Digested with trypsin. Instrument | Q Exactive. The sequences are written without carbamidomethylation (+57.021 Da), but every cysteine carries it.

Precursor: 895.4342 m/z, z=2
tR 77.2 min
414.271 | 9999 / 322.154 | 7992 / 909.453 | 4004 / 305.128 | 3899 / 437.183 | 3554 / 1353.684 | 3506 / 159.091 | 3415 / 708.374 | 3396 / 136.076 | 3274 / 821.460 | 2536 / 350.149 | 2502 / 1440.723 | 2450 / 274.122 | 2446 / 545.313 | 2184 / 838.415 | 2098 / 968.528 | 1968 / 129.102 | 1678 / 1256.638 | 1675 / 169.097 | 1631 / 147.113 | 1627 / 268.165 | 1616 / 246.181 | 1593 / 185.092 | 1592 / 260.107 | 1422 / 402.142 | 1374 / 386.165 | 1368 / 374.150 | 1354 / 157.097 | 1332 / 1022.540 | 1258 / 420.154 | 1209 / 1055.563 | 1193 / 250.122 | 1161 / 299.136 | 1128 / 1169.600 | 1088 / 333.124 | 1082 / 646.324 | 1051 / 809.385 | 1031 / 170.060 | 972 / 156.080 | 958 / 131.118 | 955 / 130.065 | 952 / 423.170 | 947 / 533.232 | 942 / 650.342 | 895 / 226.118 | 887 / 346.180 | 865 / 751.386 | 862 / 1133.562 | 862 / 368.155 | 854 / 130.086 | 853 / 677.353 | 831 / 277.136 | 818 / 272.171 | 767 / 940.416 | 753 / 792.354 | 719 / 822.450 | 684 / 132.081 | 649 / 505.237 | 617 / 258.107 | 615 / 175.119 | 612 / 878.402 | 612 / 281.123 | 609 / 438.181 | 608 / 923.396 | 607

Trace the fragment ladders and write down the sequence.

The neutral mass is 1788.854 Da for the 2+ precursor at m/z 895.4342.

y series, read from the C-terminus, beginning at water plus a proton (19.018):
y1 147.113: +128.095 = K
y2 246.181: +99.068 = V
y4 414.271: +168.090 = a gap, perhaps A + P
y5 545.313: +131.042 = M
y6 708.374: +163.061 = Y
y7 821.460: +113.086 = L/I
y8 968.528: +147.068 = F
y9 1055.563: +87.035 = S
y10 1169.600: +114.037 = N
y11 1256.638: +87.038 = S
y12 1353.684: +97.046 = P
y13 1440.723: +87.039 = S
End of the y ladder to MH+: 349.14 = a gap, perhaps W + Y

The b series is read from the N-terminus and starts from a proton (1.007):
b2 350.149: +349.142 = a gap, perhaps W + Y
b3 437.183: +87.034 = S

Combined: [gap 349.142]SPSNSFLYM[gap 168.090]VK. These steps give only the mass of each gap. Leu and Ile weigh the same, so both are written L.

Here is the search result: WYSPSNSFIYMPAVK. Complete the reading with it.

349.142: WY, 349.143 by calculation
168.090: PA, 168.090 by calculation
The whole peptide comes to 1788.855 Da, against 1788.854 measured.

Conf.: near certain
Marked peaks:
129.102	y1-H2O+
130.086	y1-NH3+
136.076	imm Y
147.113	y1+
157.097	SP-CO internal
159.091	imm W
169.097	PA internal
185.092	SP internal
246.181	y2+
268.165	PAV internal
281.123	PSN-H2O internal
299.136	PSN internal
322.154	a2+
350.149	b2+
386.165	SPSN internal
414.271	y4+
437.183	b3+
533.232	PSNSF internal
545.313	y5+
646.324	PSNSFI internal
677.353	y12++
708.374	y6+
821.460	y7+
968.528	y8+
1055.563	y9+
1169.600	y10+
1256.638	y11+
1353.684	y12+
1440.723	y13+